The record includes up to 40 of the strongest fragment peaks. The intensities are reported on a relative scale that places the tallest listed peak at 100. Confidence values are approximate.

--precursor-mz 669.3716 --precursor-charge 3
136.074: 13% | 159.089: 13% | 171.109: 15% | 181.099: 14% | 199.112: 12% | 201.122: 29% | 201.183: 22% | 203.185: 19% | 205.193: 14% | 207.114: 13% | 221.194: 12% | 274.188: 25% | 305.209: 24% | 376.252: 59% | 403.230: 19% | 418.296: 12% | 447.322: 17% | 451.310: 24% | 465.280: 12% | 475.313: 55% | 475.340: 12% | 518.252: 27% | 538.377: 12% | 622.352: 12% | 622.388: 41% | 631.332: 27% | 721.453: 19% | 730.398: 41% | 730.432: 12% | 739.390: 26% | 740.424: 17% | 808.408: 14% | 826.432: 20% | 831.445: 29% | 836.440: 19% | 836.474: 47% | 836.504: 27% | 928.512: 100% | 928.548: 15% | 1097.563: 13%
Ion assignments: 274.188 y2, 403.230 y3, 518.252 y4, 631.332 y5, 730.398 y6, 831.445 y7, 928.512 y8, 376.252 b1, 475.313 b2, 622.388 b3, 721.453 b4, 836.474 b5, 447.322 a2, 201.122 int TV, 305.209 tag ion
Best match: [+304.2054]-AVFVDLEPTVIDEVR - 0.99
PTMs: an iTRAQ 8-plex tag on the N-terminus; Mass error: -5.4 ppm; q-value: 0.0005; Precursor neutral mass: 2005.093 Da; Order taken from the database: L6-E7, V14-R15

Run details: The sample was prepared from Felis catus. Experimental condition: time: 7 days post-infection. Digested with trypsin. The instrument in this experiment was TripleTOF 5600.